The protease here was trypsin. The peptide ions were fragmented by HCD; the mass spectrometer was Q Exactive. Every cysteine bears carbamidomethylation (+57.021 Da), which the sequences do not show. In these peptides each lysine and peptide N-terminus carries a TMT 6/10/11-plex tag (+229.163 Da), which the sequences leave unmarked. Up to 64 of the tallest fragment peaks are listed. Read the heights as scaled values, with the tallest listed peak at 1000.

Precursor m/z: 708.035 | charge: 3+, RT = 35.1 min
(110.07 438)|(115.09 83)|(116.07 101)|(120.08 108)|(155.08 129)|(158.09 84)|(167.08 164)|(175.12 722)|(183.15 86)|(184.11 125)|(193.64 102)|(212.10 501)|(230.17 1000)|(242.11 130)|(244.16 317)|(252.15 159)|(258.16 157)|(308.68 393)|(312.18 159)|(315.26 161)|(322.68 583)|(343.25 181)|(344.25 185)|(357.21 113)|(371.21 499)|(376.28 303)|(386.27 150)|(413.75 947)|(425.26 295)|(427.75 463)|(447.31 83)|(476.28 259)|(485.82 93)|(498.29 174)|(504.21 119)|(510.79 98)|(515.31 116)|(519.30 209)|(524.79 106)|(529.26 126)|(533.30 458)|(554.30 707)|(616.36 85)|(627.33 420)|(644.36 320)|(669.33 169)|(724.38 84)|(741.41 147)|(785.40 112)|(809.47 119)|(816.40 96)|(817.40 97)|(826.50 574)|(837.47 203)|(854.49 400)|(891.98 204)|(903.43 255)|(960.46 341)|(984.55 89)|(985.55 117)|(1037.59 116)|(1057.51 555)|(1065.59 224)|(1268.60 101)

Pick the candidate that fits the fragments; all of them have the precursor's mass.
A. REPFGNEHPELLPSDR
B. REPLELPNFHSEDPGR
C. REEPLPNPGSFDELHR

C fits best.

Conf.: 99%
Assignments: {"immonium H": 110.07, "immonium F": 120.08, "int(PG)": 155.08, "y1-17": 158.09, "y1": 175.12, "int(PN-28)": 184.11, "b1^2": 193.64, "int(PN)": 212.10, "intact tag": 230.17, "int(PGS)": 242.11, "b2^2": 258.16, "y2": 312.18, "b3^2": 322.68, "b4^2": 371.21, "b1": 386.27, "y3": 425.26, "b5^2": 427.75, "b6^2": 476.28, "b2-17": 498.29, "int(PGSFD)": 504.21, "b2": 515.31, "b7-17^2": 524.79, "y9^2": 529.26, "b7^2": 533.30, "y4": 554.30, "a3": 616.36, "b3-17": 627.33, "b3": 644.36, "y5": 669.33, "b4-17": 724.38, "b4": 741.41, "y6": 816.40, "y6+i": 817.40, "a5": 826.50, "b5-17": 837.47, "b5": 854.49, "y7": 903.43, "y8": 960.46, "a7": 1037.59, "y9": 1057.51, "b7": 1065.59, "y11": 1268.60}